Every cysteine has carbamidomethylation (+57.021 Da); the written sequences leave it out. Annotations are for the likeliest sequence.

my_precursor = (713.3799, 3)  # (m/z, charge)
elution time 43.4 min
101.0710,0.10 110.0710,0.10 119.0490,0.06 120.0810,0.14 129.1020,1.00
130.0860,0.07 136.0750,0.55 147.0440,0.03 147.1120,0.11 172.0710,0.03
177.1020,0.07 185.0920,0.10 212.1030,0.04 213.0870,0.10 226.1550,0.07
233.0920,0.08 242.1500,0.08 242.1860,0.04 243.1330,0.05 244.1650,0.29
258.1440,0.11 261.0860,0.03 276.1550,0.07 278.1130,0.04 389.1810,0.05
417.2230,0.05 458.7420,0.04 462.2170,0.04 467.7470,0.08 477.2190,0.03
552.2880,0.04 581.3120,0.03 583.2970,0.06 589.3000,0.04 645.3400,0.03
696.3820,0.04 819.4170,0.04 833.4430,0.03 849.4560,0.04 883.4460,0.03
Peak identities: 849.4560 = y7 | 583.2970 = b5 | 696.3820 = b6 +L | 833.4430 = b7 +H | 417.2230 = b7++ | 467.7470 = b8++ +T | 581.3120 = b10++ +LN | 645.3400 = b11++ +Q | 819.4170 = b14++ +PNH | 883.4460 = b15++ +Q | 242.1500 = y2-H2O | 243.1330 = y2-NH3 | 458.7420 = b8-H2O++ | 177.1020 = a2 | 477.2190 = internal-QPNH | 101.0710 = immonium Q | 110.0710 = immonium H | 120.0810 = immonium F
First choice: GFQHLLHTLNQPNHQLQL (0.90)
Calculated monoisotopic mass: 2137.1181 Da; Error: -0.1 ppm; Matched intensity: 26%; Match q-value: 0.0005; Source protein: Alpha-1-antiproteinase (SERPINA1, P34955); Protein positions: 117-134; Species: Bos taurus; Residues whose order the peaks leave open: G1-L5, L9-N10, P12-H14, L16-L18

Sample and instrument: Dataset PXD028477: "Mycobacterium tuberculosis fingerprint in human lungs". Species listed for the study: Homo sapiens and Mycobacterium tuberculosis H37Rv. Conditions of this sample: material: exhaled breath condensate; extract: total protein, trypsin digest. Enzymatic digestion was performed using trypsin. Mass spectrometer: Q Exactive HF-X.